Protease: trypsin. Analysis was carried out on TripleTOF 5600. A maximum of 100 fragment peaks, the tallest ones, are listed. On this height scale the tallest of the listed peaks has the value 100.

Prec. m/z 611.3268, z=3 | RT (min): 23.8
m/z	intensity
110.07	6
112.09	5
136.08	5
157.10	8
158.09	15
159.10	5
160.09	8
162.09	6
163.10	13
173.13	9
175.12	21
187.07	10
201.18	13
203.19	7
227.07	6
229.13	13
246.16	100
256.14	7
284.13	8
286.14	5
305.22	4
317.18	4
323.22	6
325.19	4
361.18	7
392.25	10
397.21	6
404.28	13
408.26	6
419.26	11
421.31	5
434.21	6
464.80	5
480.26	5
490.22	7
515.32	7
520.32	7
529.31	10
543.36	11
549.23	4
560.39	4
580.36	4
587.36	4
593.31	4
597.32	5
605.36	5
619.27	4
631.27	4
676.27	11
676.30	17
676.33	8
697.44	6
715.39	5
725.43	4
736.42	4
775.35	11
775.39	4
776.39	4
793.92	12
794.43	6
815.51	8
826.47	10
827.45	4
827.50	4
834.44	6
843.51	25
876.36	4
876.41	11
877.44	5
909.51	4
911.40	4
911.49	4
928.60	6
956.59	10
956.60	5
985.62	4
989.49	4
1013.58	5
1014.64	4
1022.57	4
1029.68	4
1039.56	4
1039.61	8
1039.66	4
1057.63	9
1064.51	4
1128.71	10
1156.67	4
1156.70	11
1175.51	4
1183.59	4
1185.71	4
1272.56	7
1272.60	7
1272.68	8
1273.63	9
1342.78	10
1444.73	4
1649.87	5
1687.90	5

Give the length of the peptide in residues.
Residues: 14.

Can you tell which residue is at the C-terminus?
R, that is, arginine.

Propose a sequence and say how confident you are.
[+304.2054]-VRPGELTVGEEDAR
Assignment confidence: confident, 99%
Other contenders: nothing close

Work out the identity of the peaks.
112.09: immonium R-NH3, 175.12: y(1), 187.07: int GE, 229.13: y(2)-NH3, 246.16: y(2), 284.13: int PGE, 361.18: y(3), 397.21: int PGEL, 404.28: b(1), 490.22: y(4), 520.32: b(7)-H2O++, 529.31: b(7)++, 543.36: b(2)-NH3, 560.39: b(2), 597.32: int PGELTV, 619.27: y(5), 676.30: y(6), 697.44: b(4)-NH3, 736.42: b(11)++, 775.35: y(7), 793.92: b(12)++, 826.47: b(5)-NH3, 843.51: b(5), 876.41: y(8), 956.59: b(6), 989.49: y(9), 1039.61: b(7)-H2O, 1057.63: b(7), 1128.71: a(8), 1156.70: b(8), 1272.60: y(12), 1342.78: b(10)

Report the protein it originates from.
Stabilin 1 (STAB1, A0ABI8A9R0), residues 1832 to 1845.

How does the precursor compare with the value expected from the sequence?
Calculated m/z: 611.3320; error: -8.5 ppm.